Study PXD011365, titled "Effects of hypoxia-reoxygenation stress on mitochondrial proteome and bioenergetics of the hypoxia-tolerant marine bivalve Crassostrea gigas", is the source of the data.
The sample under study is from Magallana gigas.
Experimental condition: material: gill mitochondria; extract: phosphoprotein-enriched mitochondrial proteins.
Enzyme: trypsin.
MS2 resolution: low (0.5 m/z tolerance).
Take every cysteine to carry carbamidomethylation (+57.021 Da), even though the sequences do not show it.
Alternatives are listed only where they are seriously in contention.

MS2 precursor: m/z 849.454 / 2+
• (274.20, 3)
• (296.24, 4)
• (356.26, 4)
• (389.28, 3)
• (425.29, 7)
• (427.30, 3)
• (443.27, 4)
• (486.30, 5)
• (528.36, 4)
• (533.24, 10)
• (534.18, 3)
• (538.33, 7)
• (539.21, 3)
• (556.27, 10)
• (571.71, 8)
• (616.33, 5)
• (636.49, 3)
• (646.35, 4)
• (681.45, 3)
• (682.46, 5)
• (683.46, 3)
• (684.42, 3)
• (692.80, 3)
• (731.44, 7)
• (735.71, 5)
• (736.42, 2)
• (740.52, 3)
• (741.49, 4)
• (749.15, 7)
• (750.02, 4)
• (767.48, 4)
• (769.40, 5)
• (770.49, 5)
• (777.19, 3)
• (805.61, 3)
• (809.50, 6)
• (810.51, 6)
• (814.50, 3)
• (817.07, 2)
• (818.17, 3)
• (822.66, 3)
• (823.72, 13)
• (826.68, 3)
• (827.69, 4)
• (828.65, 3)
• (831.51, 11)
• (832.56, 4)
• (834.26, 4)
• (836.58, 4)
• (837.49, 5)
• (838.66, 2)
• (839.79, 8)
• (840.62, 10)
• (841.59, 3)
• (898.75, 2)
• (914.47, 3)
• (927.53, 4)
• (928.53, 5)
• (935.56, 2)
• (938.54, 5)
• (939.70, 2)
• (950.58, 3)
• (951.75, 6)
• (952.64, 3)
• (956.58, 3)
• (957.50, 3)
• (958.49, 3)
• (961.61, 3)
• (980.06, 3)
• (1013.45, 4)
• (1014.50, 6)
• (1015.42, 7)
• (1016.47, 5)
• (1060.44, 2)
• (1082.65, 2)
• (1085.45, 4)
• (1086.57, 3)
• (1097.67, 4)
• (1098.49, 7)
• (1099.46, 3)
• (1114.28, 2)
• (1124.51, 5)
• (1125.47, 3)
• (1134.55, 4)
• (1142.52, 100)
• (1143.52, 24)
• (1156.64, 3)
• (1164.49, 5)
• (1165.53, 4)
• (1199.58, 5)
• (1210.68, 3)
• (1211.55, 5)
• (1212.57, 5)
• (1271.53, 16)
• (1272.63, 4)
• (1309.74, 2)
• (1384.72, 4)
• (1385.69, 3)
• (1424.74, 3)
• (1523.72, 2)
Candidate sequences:
  LSLLEPSNLDQVDVR 0.99
Elemental formula: C73H124N20O26 | Calculated mass: 1696.8996 Da | Explained intensity: 43% | Bond coverage: 10 of 14 | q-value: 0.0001 | Residues the ladder does not order: L1-L3, P6-S7, N8-L9
What each peak is: {"1142.52": "y(10)+", "1143.52": "y(10)+ M+1", "1271.53": "y(11)+", "840.62": "p-H2O++", "556.27": "b(5)+", "571.71": "y(10)++", "731.44": "y(6)+", "538.33": "b(5)-H2O+", "616.33": "y(5)+", "1124.51": "y(10)-H2O+", "528.36": "a(5)+", "296.24": "b(3)-H2O+", "1272.63": "y(11)+ M+1", "1384.72": "y(12)+", "389.28": "y(3)+", "1424.74": "b(13)+", "1385.69": "y(12)+ M+1", "1210.68": "b(11)+", "427.30": "b(4)+", "539.21": "b(5)-H2O+ M+1", "958.49": "y(8)+", "274.20": "y(2)+", "1309.74": "b(12)+", "1523.72": "b(14)+", "1082.65": "b(10)+"}